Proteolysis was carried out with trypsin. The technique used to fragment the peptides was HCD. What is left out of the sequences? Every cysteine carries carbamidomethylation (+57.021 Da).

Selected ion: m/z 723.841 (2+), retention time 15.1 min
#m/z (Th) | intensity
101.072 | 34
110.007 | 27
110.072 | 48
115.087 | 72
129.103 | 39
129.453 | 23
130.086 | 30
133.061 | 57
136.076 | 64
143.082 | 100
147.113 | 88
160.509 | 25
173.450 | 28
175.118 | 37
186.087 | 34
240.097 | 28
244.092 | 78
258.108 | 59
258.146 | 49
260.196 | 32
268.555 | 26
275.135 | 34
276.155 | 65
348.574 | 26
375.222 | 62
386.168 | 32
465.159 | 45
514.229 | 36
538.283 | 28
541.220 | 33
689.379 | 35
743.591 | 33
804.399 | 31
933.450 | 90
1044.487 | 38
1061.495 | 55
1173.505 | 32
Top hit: AADQQEDNSLVEK (prob. 0.99)
Modified residues: none; Molecular formula: C58H95N17O26; Theoretical neutral mass: 1445.6634 Da; Backbone bonds with an ion: 9 of 12; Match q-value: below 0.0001; Measured neutral mass: 1445.667 Da; Residues the ladder does not order: N8-L10
Peak annotations:
ion	m/z
imm(Q)	101.072
a2	115.087
y1-H2O	129.103
y1-NH3	130.086
b2	143.082
y1	147.113
b3-H2O	240.097
internal-DQ	244.092
b3	258.108
y2-H2O	258.146
y2	276.155
y3	375.222
b4	386.168
b5	514.229
y6	689.379
y7	804.399
y8	933.450
y9-NH3	1044.487
y9	1061.495